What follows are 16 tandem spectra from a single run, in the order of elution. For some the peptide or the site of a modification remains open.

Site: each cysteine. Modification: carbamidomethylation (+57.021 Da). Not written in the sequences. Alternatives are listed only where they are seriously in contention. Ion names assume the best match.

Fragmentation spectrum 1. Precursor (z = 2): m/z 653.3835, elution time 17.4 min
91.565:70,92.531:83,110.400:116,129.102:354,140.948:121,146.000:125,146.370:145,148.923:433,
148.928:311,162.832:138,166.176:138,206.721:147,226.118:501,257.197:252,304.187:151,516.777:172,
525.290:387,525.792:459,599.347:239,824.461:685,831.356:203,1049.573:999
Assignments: y1-18 at 129.102, int(PQ) at 226.118, b2 at 257.197, y10-17^2+ at 516.777, y10^2+ at 525.290, y10^2+ isotope at 525.792, y6 at 599.347, y8 at 824.461, y10 at 1049.573
Likeliest peptide: KKPQPQPQGAVK (prob. 90%)
Molecular formula: C58H100N18O16
Matched intensity: 65%

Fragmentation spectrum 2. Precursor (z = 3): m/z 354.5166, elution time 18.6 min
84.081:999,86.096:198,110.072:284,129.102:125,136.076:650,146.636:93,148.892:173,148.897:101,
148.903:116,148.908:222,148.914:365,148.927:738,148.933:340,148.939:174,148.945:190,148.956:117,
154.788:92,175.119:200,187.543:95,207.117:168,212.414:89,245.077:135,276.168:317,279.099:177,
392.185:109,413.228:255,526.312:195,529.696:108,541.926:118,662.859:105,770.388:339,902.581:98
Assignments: imm(K-17) at 84.081, imm(L/I) at 86.096, imm(H) at 110.072, imm(Y) at 136.076, y1 at 175.119, y3^2+ at 207.117, y2 at 276.168, y3 at 413.228, y4 at 526.312, y6 at 770.388
Likeliest peptide: KYDELHTR (prob. 99%)
Molecular formula: C46H72N14O15
Matched intensity: 48%

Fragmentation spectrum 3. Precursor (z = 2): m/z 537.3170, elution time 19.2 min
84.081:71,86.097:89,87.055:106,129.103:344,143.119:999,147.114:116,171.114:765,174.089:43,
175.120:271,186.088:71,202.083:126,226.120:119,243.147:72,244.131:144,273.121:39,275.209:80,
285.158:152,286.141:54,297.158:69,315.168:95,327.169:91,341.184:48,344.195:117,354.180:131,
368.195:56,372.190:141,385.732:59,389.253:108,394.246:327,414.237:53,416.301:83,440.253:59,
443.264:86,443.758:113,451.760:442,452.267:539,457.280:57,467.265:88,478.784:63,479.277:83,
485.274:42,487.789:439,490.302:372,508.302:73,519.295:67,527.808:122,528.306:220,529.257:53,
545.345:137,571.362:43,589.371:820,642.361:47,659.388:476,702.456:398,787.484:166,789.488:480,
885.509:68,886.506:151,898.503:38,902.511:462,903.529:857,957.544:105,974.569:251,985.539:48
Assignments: imm(K-17) at 84.081, imm(L/I) at 86.097, imm(N) at 87.055, y1-18 at 129.103, a2 at 143.119, y1 at 147.114, b2 at 171.114, int(NS-28) at 174.089, int(AN) at 186.088, int(NS) at 202.083, int(NK) at 243.147, int(ANS) at 273.121, y2 at 275.209, b3 at 285.158, int(NSI-18) at 297.158, int(NSI) at 315.168, a4 at 344.195, b4-18 at 354.180, b4 at 372.190, y3 at 389.253, y8-18^2+ at 443.264, y8-17^2+ at 443.758, y8^2+ at 452.267, a5 at 457.280, b5-18 at 467.265, y9-18^2+ at 478.784, y9-17^2+ at 479.277, b5 at 485.274, y9^2+ at 487.789, y4 at 490.302, y5-18 at 571.362, y5 at 589.371, y6 at 702.456, y7 at 789.488, y8-17 at 886.506, y8 at 903.529, y9-17 at 957.544, y9 at 974.569
Likeliest peptide: VANSIVTNKK (prob. 99%)
Molecular formula: C46H84N14O15
Matched intensity: 70%
Another precursor seems to contribute: GIDKNEIKR [z=2] - y1 at 175.120, b3 at 286.141, b4 at 414.237, y3 at 416.301, y4 at 545.345, y5 at 659.388, y6 at 787.484, b8 at 898.503, y7 at 902.511

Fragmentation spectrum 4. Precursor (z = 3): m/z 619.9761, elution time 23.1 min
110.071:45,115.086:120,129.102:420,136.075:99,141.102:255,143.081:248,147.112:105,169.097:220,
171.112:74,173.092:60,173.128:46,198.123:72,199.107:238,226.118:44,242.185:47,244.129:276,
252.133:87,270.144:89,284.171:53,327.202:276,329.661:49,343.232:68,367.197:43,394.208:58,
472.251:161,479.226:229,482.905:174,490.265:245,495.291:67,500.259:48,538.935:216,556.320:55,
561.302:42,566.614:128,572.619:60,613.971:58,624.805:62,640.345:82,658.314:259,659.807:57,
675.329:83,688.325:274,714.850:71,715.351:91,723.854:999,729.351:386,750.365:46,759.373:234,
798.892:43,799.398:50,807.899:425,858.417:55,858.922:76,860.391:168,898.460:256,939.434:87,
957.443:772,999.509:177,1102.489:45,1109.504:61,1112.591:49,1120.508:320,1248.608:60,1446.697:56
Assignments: imm(H) at 110.071, a2 at 115.086, y1-18 at 129.102, imm(Y) at 136.075, int(PA-28) at 141.102, b2 at 143.081, y1 at 147.112, int(PA) at 169.097, int(TP-28) at 171.112, int(AT) at 173.092, int(TP) at 199.107, b3-18 at 226.118, b3 at 244.129, int(ATP-18) at 252.133, int(ATP) at 270.144, y2 at 284.171, int(PTK) at 327.202, y6^2+ at 329.661, int(TPAP) at 367.197, b5-18 at 394.208, y4 at 472.251, y9^2+ at 479.226, int(PTKY) at 490.265, int(PAPTK) at 495.291, y15^3+ at 538.935, y16^3+ at 572.619, p-18^3+ at 613.971, y11^2+ at 624.805, y6 at 658.314, y12^2+ at 675.329, y13-18^2+ at 714.850, y13-18^2+ isotope at 715.351, y13^2+ at 723.854, y7 at 729.351, y14-18^2+ at 750.365, y14^2+ at 759.373, y15-18^2+ at 798.892, y15-18^2+ isotope at 799.398, y15^2+ at 807.899, y16^2+ at 858.417, y16^2+ isotope at 858.922, y8 at 860.391, y9-18 at 939.434, y9 at 957.443, y10-18 at 1102.489, y10 at 1120.508, y11 at 1248.608, y13 at 1446.697
Likeliest peptide: AATPAPTKYPMAGETSHK (prob. 99%)
Molecular formula: C81H128N22O26S
Matched intensity: 84%

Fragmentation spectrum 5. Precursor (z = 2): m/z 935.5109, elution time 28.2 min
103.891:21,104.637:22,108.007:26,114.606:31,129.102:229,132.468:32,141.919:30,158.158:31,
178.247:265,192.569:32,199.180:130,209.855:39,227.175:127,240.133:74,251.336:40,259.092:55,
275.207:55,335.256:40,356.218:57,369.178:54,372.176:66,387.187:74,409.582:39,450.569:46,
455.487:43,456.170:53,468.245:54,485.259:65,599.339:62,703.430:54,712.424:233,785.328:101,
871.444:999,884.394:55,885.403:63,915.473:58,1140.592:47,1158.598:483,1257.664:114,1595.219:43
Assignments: y1-18 at 129.102, a2 at 199.180, b2 at 227.175, y2 at 275.207, b3 at 356.218, int(EEK-18) at 369.178, int(IEE) at 372.176, int(EEK) at 387.187, int(PEND) at 456.170, b4 at 485.259, y6 at 703.430, b6 at 712.424, y8-17 at 915.473, y10-18 at 1140.592, y10 at 1158.598, y11 at 1257.664
Likeliest peptide: IIEEKVPENDTLDVKK (prob. 90%)
Molecular formula: C82H140N20O29
Matched intensity: 46%

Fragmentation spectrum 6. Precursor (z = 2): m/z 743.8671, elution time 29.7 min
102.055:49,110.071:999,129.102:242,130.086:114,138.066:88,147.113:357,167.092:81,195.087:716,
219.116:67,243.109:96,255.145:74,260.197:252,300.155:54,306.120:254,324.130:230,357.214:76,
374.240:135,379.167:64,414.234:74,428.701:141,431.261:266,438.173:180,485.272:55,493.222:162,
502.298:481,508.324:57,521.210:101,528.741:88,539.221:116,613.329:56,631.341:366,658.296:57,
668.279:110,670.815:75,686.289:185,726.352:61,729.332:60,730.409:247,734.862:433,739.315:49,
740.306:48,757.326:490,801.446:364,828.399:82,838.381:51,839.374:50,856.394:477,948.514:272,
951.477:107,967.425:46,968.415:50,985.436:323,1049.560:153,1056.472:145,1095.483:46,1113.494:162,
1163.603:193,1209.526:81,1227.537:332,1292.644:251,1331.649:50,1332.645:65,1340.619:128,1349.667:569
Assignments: imm(E) at 102.055, imm(H) at 110.071, y1-18 at 129.102, y1-17 at 130.086, y1 at 147.113, a2 at 167.092, b2 at 195.087, int(AGN) at 243.109, y2 at 260.197, int(AVE) at 300.155, b3-18 at 306.120, b3 at 324.130, y3-17 at 357.214, y3 at 374.240, b7^2+ at 379.167, y4-17 at 414.234, b8^2+ at 428.701, y4 at 431.261, b4 at 438.173, y5-17 at 485.272, b9^2+ at 493.222, y5 at 502.298, b5-18 at 521.210, b10^2+ at 528.741, b5 at 539.221, y6-18 at 613.329, y6 at 631.341, a6 at 658.296, b6-18 at 668.279, b13^2+ at 670.815, b6 at 686.289, a7 at 729.332, y7 at 730.409, p-18^2+ at 734.862, b7-18 at 739.315, b7-17 at 740.306, b7 at 757.326, y8 at 801.446, a8 at 828.399, b8-18 at 838.381, b8-17 at 839.374, b8 at 856.394, y9 at 948.514, b9-18 at 967.425, b9-17 at 968.415, b9 at 985.436, y10 at 1049.560, b10 at 1056.472, b11-18 at 1095.483, b11 at 1113.494, y11 at 1163.603, b12-18 at 1209.526, b12 at 1227.537, y12 at 1292.644, y13-18 at 1331.649, y13-17 at 1332.645, b13 at 1340.619, y13 at 1349.667
Likeliest peptide: HGENTFAVEAGNLK (prob. 99%)
Molecular formula: C64H99N19O22
Matched intensity: 96%

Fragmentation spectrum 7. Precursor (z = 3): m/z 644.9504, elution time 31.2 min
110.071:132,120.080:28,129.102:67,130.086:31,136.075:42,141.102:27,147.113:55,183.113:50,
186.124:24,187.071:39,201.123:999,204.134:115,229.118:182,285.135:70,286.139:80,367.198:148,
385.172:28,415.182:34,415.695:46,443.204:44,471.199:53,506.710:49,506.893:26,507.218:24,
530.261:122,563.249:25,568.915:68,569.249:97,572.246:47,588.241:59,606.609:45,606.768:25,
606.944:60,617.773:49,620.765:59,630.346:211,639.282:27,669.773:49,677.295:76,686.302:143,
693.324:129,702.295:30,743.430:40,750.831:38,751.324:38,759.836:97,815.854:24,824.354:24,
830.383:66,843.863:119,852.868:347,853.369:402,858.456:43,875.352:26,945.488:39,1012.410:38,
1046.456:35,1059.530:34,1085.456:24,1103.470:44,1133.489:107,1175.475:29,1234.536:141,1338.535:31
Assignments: imm(H) at 110.071, imm(F) at 120.080, y1-18 at 129.102, y1-17 at 130.086, imm(Y) at 136.075, y1 at 147.113, y2-18 at 186.124, int(GE) at 187.071, a2 at 201.123, y2 at 204.134, b2 at 229.118, int(FH) at 285.135, b3 at 286.139, y3 at 367.198, b4 at 415.182, y6^2+ at 415.695, int(GEFH) at 471.199, y4 at 530.261, y14^3+ at 568.915, y14^3+ isotope at 569.249, y15^3+ at 606.609, y15^3+ isotope at 606.944, y10^2+ at 617.773, b11^2+ at 620.765, p-17^3+ at 639.282, y11-18^2+ at 677.295, y11^2+ at 686.302, y5 at 693.324, b12^2+ at 702.295, y12-18^2+ at 750.831, y12-17^2+ at 751.324, y12^2+ at 759.836, y13^2+ at 824.354, y6 at 830.383, y14-18^2+ at 843.863, y14^2+ at 852.868, y14^2+ isotope at 853.369, y8 at 1046.456, b10-18 at 1085.456, b10 at 1103.470, y9 at 1133.489, y10 at 1234.536
Likeliest peptide: DLGEFHTSSEHYYYGK (prob. 99%)
Molecular formula: C88H117N21O29
Matched intensity: 82%
Another precursor seems to contribute: LDNSDIPSAEVK [z=2] - y6 at 630.346, y7 at 743.430, y8 at 858.456, y9 at 945.488, y10 at 1059.530

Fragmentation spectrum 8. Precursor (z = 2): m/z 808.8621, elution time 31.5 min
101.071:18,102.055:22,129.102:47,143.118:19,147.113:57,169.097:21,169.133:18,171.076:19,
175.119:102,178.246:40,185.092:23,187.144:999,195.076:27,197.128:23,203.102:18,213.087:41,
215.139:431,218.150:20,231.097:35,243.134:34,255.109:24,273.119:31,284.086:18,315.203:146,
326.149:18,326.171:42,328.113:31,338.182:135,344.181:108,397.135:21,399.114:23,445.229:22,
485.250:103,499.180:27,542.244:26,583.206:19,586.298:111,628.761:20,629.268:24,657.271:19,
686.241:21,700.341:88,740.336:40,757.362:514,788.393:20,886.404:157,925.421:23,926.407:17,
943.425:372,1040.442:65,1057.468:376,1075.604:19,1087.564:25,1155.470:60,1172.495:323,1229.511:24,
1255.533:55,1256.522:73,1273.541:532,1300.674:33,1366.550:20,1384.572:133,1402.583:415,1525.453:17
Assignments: imm(E) at 102.055, y1 at 175.119, a2 at 187.144, b2-18 at 197.128, int(ET-28) at 203.102, int(ET-18) at 213.087, b2 at 215.139, int(ET) at 231.097, int(LE) at 243.134, int(GNT-18) at 255.109, int(GNT) at 273.119, b3-18 at 326.171, y2 at 338.182, b3 at 344.181, b4 at 445.229, y3 at 485.250, b5-18 at 542.244, y4 at 586.298, y11-17^2+ at 628.761, y11-17^2+ isotope at 629.268, b6-17 at 657.271, y5 at 700.341, y6-17 at 740.336, y6 at 757.362, y7 at 886.404, y8-18 at 925.421, y8-17 at 926.407, y8 at 943.425, y9-17 at 1040.442, y9 at 1057.468, y10-17 at 1155.470, y10 at 1172.495, y11-18 at 1255.533, y11-17 at 1256.522, y11 at 1273.541, y12-18 at 1384.572, y12 at 1402.583
Likeliest peptide: TLETDNGEGNTFYR (prob. 99%)
Molecular formula: C68H101N19O27
Matched intensity: 88%

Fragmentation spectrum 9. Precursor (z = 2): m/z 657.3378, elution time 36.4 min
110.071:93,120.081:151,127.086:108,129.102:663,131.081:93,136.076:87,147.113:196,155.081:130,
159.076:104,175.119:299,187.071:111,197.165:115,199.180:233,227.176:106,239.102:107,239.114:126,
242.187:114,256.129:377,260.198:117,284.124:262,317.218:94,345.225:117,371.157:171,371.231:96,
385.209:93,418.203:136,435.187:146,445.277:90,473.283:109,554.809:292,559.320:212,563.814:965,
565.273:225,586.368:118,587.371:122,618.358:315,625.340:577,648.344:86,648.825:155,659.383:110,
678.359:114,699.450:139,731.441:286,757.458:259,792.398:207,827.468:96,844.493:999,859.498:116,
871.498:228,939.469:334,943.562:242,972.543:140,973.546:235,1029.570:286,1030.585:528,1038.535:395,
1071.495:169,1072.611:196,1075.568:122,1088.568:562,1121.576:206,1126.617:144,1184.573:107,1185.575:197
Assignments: imm(F) at 120.081, y1 at 175.119, y4 at 418.203, y5 at 565.273, p-64^2+ at 625.340, p-17^2+ at 648.825, y6 at 678.359, y7 at 792.398, y8 at 939.469, y9 at 1038.535, y10-64 at 1121.576, y10 at 1185.575
Likeliest peptide: KM[+15.9949]VFNIFGADR (prob. 99%)
Molecular formula: C59H92N16O16S
Matched intensity: 21%
Another precursor seems to contribute: GEPGTGDIIQAVR [z=2] - b2 at 187.071, b3 at 284.124, y3 at 345.225, y4 at 473.283, y5 at 586.368, y6 at 699.450, y8 at 871.498, y9 at 972.543, y10 at 1029.570, y11 at 1126.617

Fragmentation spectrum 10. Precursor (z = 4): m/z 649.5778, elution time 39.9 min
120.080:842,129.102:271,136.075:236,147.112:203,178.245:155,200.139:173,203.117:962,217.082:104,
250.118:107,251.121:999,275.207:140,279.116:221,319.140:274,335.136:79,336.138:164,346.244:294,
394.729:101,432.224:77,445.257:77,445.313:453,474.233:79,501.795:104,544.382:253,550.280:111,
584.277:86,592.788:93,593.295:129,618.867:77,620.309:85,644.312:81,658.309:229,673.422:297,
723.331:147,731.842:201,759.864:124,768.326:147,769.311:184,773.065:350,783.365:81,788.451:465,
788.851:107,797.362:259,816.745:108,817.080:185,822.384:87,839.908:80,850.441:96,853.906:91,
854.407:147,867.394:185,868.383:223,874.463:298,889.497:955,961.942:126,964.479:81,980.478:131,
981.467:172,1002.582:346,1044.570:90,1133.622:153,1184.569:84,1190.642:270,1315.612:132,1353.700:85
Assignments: imm(F) at 120.080, y1-18 at 129.102, imm(Y) at 136.075, y1 at 147.112, int(AK) at 200.139, int(TD) at 217.082, a2 at 251.121, y2 at 275.207, b2 at 279.116, int(NYG) at 335.136, b3 at 336.138, y3 at 346.244, y7^2+ at 394.729, y8^2+ at 445.257, y4 at 445.313, y9^2+ at 501.795, y5 at 544.382, y6 at 673.422, b13-17^2+ at 723.331, b13^2+ at 731.842, y21^3+ at 773.065, y7 at 788.451, b14-17^2+ at 788.851, b14^2+ at 797.362, y22^3+ at 816.745, y22^3+ isotope at 817.080, b15^2+ at 853.906, b15^2+ isotope at 854.407, y8 at 889.497, b17^2+ at 961.942, y9 at 1002.582, y10 at 1133.622, y11 at 1190.642, y12 at 1353.700
Likeliest peptide: FMGLAHDKDINYGMLTDEVVAKK (prob. 99%)
Molecular formula: C115H183N29O35S2
Matched intensity: 66%

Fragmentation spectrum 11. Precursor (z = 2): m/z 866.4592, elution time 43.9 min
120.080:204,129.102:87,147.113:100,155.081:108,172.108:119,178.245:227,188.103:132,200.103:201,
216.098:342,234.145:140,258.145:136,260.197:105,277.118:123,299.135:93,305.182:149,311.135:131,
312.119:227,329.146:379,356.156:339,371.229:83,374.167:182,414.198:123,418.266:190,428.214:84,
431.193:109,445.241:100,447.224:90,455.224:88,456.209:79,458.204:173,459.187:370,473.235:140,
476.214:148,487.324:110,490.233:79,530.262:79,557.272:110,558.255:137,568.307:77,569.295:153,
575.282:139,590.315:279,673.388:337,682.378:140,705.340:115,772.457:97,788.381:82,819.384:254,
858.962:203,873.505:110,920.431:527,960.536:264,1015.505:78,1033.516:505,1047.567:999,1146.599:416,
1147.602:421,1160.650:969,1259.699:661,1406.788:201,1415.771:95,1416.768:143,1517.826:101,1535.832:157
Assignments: y1-18 at 129.102, y1 at 147.113, a2 at 188.103, b2 at 216.098, y2 at 234.145, int(TGV) at 258.145, b3-18 at 299.135, y3 at 305.182, b4-18 at 356.156, int(TGVL) at 371.229, b4 at 374.167, y4 at 418.266, a5 at 445.241, b5-18 at 455.224, b5-17 at 456.209, b5 at 473.235, b6-18 at 568.307, b6-17 at 569.295, y6 at 590.315, b7-17 at 682.378, y7 at 705.340, y8 at 819.384, y9 at 920.431, y10-18 at 1015.505, y10 at 1033.516, y11 at 1146.599, y11 isotope at 1147.602, y14 at 1415.771, y14 isotope at 1416.768
Likeliest peptide: NTTGVLLLTNDGDLASK (prob. 99%)
Molecular formula: C73H126N20O28
Matched intensity: 42%

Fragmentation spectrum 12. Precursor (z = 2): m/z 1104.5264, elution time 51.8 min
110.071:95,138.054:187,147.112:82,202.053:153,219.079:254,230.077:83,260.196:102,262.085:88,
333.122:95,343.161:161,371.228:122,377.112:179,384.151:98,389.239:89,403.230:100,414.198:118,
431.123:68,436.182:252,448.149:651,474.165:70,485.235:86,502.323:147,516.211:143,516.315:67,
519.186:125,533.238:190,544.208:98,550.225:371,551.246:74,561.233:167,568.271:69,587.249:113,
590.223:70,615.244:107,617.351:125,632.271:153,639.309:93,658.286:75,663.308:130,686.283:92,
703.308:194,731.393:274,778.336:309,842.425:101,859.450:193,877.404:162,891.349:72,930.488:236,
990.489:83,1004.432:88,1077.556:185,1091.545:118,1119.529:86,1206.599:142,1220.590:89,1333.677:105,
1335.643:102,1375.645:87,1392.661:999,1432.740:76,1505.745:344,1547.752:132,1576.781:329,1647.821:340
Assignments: y1 at 147.112, b2 at 219.079, int(ND) at 230.077, y2 at 260.196, int(M[+15.9949]N) at 262.085, b3 at 333.122, int(NDI) at 343.161, y3-18 at 371.228, int(M[+15.9949]ND) at 377.112, b4-64 at 384.151, y3 at 389.239, int(NDIA) at 414.198, b4-17 at 431.123, b4 at 448.149, y4 at 502.323, a5 at 533.238, b5-17 at 544.208, b5 at 561.233, b6-64 at 568.271, b6-17 at 615.244, y5 at 617.351, b6 at 632.271, b7-64 at 639.309, b7-17 at 686.283, b7 at 703.308, y6 at 731.393, y7-17 at 842.425, y7 at 859.450, y8 at 930.488, y9 at 1077.556, y10 at 1206.599, y11 at 1335.643, y12-17 at 1375.645, y12 at 1392.661, y13 at 1505.745, y14 at 1576.781, y15 at 1647.821
Likeliest peptide: AM[+15.9949]NDIAAIGEEFAQNDIELK (prob. 99%)
Molecular formula: C94H150N24O35S
Matched intensity: 67%

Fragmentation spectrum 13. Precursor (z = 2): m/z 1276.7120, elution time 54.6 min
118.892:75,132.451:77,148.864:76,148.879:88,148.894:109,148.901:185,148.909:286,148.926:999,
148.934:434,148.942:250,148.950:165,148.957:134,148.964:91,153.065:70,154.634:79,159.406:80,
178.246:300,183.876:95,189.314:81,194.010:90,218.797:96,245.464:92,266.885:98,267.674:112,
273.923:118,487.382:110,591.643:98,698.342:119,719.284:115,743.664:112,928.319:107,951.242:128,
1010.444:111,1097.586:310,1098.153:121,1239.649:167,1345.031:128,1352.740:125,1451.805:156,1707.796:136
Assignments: y10 at 1097.586, y12 at 1239.649, y13 at 1352.740, y14 at 1451.805
Likeliest peptide: AVSTLTNTSLLVIAAPVTEAEVQPK (prob. 60%) / another sequence or form (prob. 40%)

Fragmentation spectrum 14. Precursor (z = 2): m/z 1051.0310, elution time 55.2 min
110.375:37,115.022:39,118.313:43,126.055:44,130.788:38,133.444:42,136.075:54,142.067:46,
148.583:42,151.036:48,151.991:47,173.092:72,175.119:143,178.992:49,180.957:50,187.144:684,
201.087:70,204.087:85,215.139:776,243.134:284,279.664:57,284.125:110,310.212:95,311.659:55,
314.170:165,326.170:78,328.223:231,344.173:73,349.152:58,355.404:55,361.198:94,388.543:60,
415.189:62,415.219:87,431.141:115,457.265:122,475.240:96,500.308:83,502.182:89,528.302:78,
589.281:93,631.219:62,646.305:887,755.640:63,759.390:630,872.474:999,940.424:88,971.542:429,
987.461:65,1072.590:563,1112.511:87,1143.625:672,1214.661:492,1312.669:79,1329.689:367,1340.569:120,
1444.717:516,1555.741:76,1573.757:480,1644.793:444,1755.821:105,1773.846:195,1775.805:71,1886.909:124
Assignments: int(AT) at 173.092, y1 at 175.119, a2 at 187.144, int(EA) at 201.087, b2 at 215.139, int(LE) at 243.134, b3-18 at 310.212, int(LEA) at 314.170, b3 at 328.223, y2-17 at 344.173, y2 at 361.198, int(AEDD) at 431.141, b4 at 457.265, y3 at 475.240, a5 at 500.308, b5 at 528.302, y4 at 589.281, y5 at 646.305, y6 at 759.390, y7 at 872.474, b9-18 at 940.424, y8 at 971.542, y9 at 1072.590, b11-18 at 1112.511, y10 at 1143.625, y11 at 1214.661, y12-17 at 1312.669, y12 at 1329.689, y13 at 1444.717, y14-18 at 1555.741, y14 at 1573.757, y15 at 1644.793, y16-18 at 1755.821, y16 at 1773.846, y17 at 1886.909
Likeliest peptide: TILEAEDDAATVLLGNNWR (prob. 99%)
Molecular formula: C91H145N25O32
Matched intensity: 86%

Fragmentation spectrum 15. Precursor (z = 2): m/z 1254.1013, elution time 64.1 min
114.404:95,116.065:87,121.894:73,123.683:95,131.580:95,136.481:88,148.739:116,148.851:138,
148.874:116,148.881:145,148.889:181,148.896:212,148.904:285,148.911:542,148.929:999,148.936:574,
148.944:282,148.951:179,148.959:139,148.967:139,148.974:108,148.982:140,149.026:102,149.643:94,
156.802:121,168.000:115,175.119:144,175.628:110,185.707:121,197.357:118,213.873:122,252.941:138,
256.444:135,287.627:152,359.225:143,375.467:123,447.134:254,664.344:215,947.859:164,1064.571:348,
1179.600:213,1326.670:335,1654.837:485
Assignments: y1 at 175.119, b4-18 at 447.134, y5 at 664.344, y9 at 1064.571, y10 at 1179.600, y11 at 1326.670, y15 at 1654.837
Likeliest peptide: EMGM[+15.9949]IFQGSALFDSLTVFENVR (prob. 60%) / EM[+15.9949]GMIFQGSALFDSLTVFENVR (prob. 25%)
Same sequence; the site is what is uncertain.

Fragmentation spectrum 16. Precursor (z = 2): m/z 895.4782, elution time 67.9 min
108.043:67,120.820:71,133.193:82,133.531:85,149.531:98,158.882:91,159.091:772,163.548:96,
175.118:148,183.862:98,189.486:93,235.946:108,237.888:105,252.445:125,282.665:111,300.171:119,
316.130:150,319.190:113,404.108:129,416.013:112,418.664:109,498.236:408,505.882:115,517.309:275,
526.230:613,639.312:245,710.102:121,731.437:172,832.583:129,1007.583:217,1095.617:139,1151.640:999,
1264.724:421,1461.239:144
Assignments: imm(W) at 159.091, y1 at 175.118, int(WL) at 300.171, int(EW) at 316.130, a4 at 498.236, y4 at 517.309, b4 at 526.230, b5 at 639.312, y6 at 731.437, y8 at 1007.583, y10 at 1151.640, y11 at 1264.724
Likeliest peptide: [-17.0265]-QVEWLGSLYTITIQR (prob. 90%)
Molecular formula: C83H128N20O24
Matched intensity: 66%

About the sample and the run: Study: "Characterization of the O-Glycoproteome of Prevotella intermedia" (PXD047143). organism=Prevotella intermedia ATCC 25611 = DSM 20706. Sample conditions: strain: ATCC 25611. Enzymatic digestion was performed using trypsin. Analysis was carried out on Orbitrap Fusion Lumos.